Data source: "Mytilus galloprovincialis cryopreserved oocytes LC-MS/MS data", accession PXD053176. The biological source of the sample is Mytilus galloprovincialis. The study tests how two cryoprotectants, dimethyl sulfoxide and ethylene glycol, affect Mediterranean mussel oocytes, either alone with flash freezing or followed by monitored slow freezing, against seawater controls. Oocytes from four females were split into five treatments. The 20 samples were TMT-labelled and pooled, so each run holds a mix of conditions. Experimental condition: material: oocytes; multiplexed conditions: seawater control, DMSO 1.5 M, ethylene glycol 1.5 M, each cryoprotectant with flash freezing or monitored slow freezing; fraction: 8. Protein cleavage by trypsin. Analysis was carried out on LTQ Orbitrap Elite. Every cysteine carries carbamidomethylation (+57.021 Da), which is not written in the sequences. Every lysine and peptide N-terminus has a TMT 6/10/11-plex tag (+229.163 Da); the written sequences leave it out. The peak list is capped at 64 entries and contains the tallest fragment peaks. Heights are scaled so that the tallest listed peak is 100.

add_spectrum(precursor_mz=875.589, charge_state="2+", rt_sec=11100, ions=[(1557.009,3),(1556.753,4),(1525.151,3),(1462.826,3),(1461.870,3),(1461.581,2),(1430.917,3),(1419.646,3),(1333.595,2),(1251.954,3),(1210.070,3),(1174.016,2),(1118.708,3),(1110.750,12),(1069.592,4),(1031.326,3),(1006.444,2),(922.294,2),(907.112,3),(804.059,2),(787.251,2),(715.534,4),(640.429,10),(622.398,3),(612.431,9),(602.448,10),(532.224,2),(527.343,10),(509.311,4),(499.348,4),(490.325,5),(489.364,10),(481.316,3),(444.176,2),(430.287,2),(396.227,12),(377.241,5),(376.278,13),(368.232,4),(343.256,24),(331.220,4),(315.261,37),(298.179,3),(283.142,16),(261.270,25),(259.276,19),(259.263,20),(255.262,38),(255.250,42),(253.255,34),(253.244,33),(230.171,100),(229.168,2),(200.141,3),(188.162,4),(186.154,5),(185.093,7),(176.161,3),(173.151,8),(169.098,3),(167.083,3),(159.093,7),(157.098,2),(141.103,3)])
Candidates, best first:
- IPSIPANLLLLK - 0.99
Modifications: only the fixed ones | Elemental formula: C78[13C]8H150N16[15N]2O19 | Theoretical neutral mass: 1749.1534 Da | Protein: NADPH2:quinone reductase (MGAL_10B038593, A0A8B6F1K9) | Precursor neutral mass: 1749.163 Da | Order not shown by the fragments: P2-S3, P5-L8
Identified fragments:
* 376.278 = y1 +K
* 489.364 = y2 +L
* 602.448 = y3 +L
* 715.534 = y4 +L
* 1110.750 = y8
* 343.256 = b1 +I
* 527.343 = b3 +PS
* 640.429 = b4 +I
* 315.261 = a1
* 499.348 = a3
* 612.431 = a4
* 283.142 = int(PAN)
* 298.179 = int(PSI)
* 396.227 = int(IPAN)
* 509.311 = int(PANLL)
* 622.398 = int(PANLLL)
* 230.171 = cleaved tag